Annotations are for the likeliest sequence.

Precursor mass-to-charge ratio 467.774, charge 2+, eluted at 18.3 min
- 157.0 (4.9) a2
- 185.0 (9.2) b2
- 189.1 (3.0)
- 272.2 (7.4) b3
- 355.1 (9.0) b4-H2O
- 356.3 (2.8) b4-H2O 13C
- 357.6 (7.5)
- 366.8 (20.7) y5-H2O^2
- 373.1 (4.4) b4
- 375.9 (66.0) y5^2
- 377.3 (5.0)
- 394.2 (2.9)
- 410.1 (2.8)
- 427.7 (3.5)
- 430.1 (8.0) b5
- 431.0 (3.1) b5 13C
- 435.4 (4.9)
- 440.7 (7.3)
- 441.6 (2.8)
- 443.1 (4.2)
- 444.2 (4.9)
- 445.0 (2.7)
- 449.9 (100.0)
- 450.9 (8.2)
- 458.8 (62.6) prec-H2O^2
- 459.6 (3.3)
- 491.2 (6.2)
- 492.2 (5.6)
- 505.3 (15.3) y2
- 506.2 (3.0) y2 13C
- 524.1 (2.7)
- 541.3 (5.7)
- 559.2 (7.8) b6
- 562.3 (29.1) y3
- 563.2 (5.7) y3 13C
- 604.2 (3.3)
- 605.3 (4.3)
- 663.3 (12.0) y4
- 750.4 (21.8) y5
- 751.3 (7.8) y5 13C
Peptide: ALSTGEK[+229.1629], probability 98%
Molecular formula: C37[13C]4H72N9[15N]O14
Explained intensity: 61%
Measured neutral mass: 933.533 Da

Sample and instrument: The analysed material came from Homo sapiens. Live SH-SY5Y cells treated with probe (5 µM) ± competitor (25 µM) 30 min; lysis, CuAAC click to biotin-azide, MeOH/CHCl3 precipitation, reduction/alkylation, streptavidin enrichment, on-bead trypsin digestion, TMT labelling, fractionation; Orbitrap Fusion Lumos. Sample conditions: strain: SH-SY5Y; material: cell lysate; extract: streptavidin enrichment of probe-labelled proteins. The peptides come from proteins digested with trypsin. The spectra come from Orbitrap Fusion Lumos, and fragmentation was by CID. MS2 resolution: low (0.5 m/z tolerance).